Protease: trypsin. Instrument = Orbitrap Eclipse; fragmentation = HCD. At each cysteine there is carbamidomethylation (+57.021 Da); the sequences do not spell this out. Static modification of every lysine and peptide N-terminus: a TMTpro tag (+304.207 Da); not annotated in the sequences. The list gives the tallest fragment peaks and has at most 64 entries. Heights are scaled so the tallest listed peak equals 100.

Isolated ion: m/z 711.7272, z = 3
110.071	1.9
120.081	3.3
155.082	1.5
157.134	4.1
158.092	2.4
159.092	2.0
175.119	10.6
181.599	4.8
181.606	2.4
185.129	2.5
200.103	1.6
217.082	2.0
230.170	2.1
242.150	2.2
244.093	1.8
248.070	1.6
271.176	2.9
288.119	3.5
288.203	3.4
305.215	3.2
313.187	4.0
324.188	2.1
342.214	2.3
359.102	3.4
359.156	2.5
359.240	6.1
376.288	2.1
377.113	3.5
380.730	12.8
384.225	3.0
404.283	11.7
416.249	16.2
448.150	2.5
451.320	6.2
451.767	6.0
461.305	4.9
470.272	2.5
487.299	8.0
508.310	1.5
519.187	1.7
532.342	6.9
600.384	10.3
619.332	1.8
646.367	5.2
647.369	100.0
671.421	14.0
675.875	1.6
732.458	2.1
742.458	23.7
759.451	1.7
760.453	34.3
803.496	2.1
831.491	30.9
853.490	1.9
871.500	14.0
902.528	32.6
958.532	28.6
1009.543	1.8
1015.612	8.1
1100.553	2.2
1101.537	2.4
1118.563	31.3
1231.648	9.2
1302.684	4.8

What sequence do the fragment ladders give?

The precursor ion at m/z 711.7272 carries charge 3+, so its neutral mass is 2132.160 Da.

Take water plus a proton (19.018) as the start and read the y series from the C-terminus:
y1 175.119: +156.101 = R
y2 288.203: +113.084 = L/I
y3 359.240: +71.037 = A
y4 487.299: +128.059 = Q
y5 600.384: +113.085 = L/I
y6 671.421: +71.037 = A
y7 742.458: +71.037 = A
y8 871.500: +129.042 = E
y9 958.532: +87.032 = S
y10 1118.563: +160.031 = C(+57.02)
y11 1231.648: +113.085 = L/I
y12 1302.684: +71.036 = A
Final y -> MH+: 830.48 = an unread stretch

Take a proton (1.007) as the start and read the b series from the N-terminus:
b1 404.283: +403.276 = V with the terminal +304.21
b2 461.305: +57.022 = G
b3 532.342: +71.037 = A
b4 647.369: +115.027 = D
b5 760.453: +113.084 = L/I
b6 831.491: +71.038 = A
b7 902.528: +71.037 = A
b8 1015.612: +113.084 = L/I

The match is the peptide VGADLAALCSEAALQAIR. Its calculated mass is 2132.158 Da. The steps do not tell L from I, so the letters chosen there are not shown by the ladders.

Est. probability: 99%
Marked peaks: 647.369 is b4+, 760.453 is b5+, 902.528 is b7+, 1118.563 is y10+, 831.491 is b6+, 958.532 is y9+, 742.458 is y7+, 671.421 is y6+, 871.500 is y8+, 404.283 is b1+, 175.119 is y1+, 600.384 is y5+, 1231.648 is y11+, 1015.612 is b8+, 487.299 is y4+, 532.342 is b3+, 359.240 is y3+, 461.305 is b2+, 1302.684 is y12+, 157.134 is LA-CO internal, 313.187 is ALQ internal, 288.119 is SEA internal, 377.113 is CSE internal, 359.102 is CSE-H2O internal, 288.203 is y2+, 305.215 is whole tag, 384.225 is AALQ internal, 271.176 is y2-NH3+, 359.156 is SEAA internal, 448.150 is CSEA internal, 185.129 is LA internal, 470.272 is y4-NH3+, 1101.537 is y10-NH3+, 158.092 is y1-NH3+, 342.214 is y3-NH3+, 1100.553 is y10-H2O+, 242.150 is LQ internal, 376.288 is a1+, 803.496 is a6+, 732.458 is a5+, 217.082 is SE internal, 853.490 is y8-H2O+, 244.093 is GAD internal, 248.070 is CS internal, 200.103 is QA internal